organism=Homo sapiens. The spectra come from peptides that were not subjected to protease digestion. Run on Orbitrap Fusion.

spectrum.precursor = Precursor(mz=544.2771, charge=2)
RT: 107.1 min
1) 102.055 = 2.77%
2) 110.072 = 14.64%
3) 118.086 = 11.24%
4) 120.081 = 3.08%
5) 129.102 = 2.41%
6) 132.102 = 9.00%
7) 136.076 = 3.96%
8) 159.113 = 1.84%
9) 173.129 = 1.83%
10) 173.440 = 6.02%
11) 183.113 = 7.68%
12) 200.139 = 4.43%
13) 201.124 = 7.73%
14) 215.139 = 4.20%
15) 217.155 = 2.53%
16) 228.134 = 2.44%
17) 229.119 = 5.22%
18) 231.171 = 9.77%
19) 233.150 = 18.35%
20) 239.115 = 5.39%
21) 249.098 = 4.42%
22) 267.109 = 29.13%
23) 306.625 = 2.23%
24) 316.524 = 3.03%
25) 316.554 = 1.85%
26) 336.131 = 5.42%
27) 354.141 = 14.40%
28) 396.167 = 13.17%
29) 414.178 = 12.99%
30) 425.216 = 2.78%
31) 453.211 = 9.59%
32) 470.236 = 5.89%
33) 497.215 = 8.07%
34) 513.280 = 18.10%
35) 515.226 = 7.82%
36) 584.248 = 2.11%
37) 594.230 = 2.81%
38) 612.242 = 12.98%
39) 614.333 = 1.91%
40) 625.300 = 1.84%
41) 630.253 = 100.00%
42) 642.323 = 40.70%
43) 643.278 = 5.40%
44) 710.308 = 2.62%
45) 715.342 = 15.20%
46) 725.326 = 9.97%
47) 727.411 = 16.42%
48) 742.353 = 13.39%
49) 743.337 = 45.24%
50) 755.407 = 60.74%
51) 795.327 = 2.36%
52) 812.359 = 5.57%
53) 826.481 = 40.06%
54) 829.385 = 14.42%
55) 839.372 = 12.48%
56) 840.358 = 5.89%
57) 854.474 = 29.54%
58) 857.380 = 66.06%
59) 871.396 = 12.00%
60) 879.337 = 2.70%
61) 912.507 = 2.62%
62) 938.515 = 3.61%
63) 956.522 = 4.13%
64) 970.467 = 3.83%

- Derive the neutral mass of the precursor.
  In daltons, 1086.540, from (m/z − 1.00728) × 2.

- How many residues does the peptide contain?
  It has 9 residues.

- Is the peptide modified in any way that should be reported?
  None.

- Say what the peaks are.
  * 102.055 = imm. E
* 110.072 = imm. H
* 118.086 = y1
* 120.081 = imm. F
* 200.139 = internal LN-CO
* 201.124 = internal DL-CO
* 228.134 = internal LN
* 229.119 = internal DL
* 231.171 = y2
* 239.115 = a2
* 249.098 = b2-H2O
* 267.109 = b2
* 306.625 = b5-H2O^2
* 396.167 = b3-H2O
* 414.178 = b3
* 497.215 = b4-H2O
* 515.226 = b4
* 612.242 = b5-H2O
* 630.253 = b5
* 715.342 = a6
* 725.326 = b6-H2O
* 743.337 = b6
* 829.385 = a7
* 839.372 = b7-H2O
* 840.358 = b7-NH3
* 857.380 = b7
* 970.467 = b8

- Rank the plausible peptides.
  HEFTDLNLV
Conf.: 0.99

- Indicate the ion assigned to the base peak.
  Ion: b5. m/z: 630.253. Corresponds to the first 5 residues (HEFTD), charge 1+.

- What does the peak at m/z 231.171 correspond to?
  Assignment for m/z 231.171: y2, i.e. the last 2 residues (LV), charge 1+.

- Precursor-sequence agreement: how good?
  That is an error of +4.7 ppm, since the calculated m/z is 544.2746.

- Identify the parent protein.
  Cytohesin-1 (CYTH1, Q15438), residues 134 to 142 (other genes whose proteins hold it: 1).